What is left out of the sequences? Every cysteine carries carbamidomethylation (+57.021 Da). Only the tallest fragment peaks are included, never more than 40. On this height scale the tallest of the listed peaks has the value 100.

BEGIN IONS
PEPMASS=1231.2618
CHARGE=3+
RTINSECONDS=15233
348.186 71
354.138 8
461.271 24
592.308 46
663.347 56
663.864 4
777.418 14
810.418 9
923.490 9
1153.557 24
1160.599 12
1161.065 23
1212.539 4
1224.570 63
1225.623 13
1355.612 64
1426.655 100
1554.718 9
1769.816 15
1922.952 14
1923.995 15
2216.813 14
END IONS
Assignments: y4 348.186; y5 +I 461.271; y6 +M 592.308; y7 +A 663.347; y8 +F 810.418; y9 +L 923.490; y11 +DD 1153.557; y12 +A 1224.570; y13 +M 1355.612; y14 +A 1426.655; y15 +Q 1554.718; y17 +NT 1769.816; b7 777.418; b18 1922.952
Shortlist:
1. GSLYVTRPTLATYANNAENTQAMADDLFAMIGSGK: 90%
Molecular formula: C159H251N43O54S2; Intensity explained: 85%; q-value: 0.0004; Taxon: Pseudomonas putida; Observed mass: 3690.764 Da

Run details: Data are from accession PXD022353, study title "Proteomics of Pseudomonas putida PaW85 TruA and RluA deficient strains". Biological source: Pseudomonas putida KT2440. Experimental condition: strain: PaW85 (KT2440 isogenic); material: whole cells; genotype: rluA deletion; medium: M9 glucose + casamino acids; time: mid-log phase. Proteins were cut into peptides with trypsin. MS used: LTQ Orbitrap XL.